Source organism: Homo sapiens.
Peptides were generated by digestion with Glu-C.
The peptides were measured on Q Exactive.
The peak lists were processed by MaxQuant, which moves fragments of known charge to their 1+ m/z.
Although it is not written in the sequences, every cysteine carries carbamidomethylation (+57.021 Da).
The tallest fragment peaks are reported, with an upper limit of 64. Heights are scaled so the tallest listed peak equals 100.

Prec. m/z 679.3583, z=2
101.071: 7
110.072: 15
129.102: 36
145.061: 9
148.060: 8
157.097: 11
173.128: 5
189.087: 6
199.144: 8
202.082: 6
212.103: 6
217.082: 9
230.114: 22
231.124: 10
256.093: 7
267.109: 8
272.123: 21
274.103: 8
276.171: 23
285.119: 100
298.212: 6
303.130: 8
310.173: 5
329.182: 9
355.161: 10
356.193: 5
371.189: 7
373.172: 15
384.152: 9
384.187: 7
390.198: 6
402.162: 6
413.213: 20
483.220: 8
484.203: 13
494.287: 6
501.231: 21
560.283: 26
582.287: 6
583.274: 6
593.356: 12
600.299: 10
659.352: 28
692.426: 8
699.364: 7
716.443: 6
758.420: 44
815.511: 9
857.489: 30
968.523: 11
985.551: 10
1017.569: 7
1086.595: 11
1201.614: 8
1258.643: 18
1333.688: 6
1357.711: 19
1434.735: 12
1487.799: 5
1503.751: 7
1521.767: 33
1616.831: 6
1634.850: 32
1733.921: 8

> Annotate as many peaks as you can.
148.060 y1; 285.119 y2; 413.213 y3; 560.283 y4; 659.352 y5; 758.420 y6; 857.489 y7; 985.551 y8; 1086.595 y9; 1201.614 y10; 1258.643 y11; 157.097 b2; 272.123 b3; 373.172 b4; 501.231 b5; 600.299 b6; 699.364 b7; 267.109 y2-18; 968.523 y8-17; 355.161 b4-18; 483.220 b5-18; 484.203 b5-17; 582.287 b6-18; 583.274 b6-17; 129.102 a2; 1357.711 prec; 189.087 int. DT-28; 199.144 int. VV; 212.103 int. TQ-18; 217.082 int. DT; 230.114 int. TQ; 256.093 int. GDT-18; 274.103 int. GDT; 276.171 int. FK; 298.212 int. VVV; 329.182 int. TQV; 402.162 int. GDTQ; 101.071 Imm-Q; 110.072 Imm-H

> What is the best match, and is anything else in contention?
VGDTQVVVFKHE
Confidence: very high, 99%
Other possibilities: none close